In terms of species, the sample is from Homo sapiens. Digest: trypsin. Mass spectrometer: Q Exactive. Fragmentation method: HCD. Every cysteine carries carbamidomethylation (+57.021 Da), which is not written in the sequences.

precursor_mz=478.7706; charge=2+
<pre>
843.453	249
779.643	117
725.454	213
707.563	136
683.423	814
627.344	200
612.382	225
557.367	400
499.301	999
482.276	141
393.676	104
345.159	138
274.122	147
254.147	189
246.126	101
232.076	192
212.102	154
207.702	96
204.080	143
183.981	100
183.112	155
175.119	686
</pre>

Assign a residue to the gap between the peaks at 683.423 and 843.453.
Measured gap 160.030 versus residue mass 160.031: a match to cysteine (C) with carbamidomethylation.

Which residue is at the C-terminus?
R (arginine).

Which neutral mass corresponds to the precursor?
955.527 Da, calculated as (m/z − 1.00728) × 2.

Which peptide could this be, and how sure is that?
LCLAIPGGR
Certainty: 85%
Other possibilities: LCALIPGGR [10%]
Two adjacent residues could be the other way round.

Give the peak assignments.
175.119 y1, 212.102 internal-PGG, 246.126 a2, 274.122 b2, 345.159 internal-CLA, 482.276 y5-NH3, 499.301 y5, 683.423 y7, 843.453 y8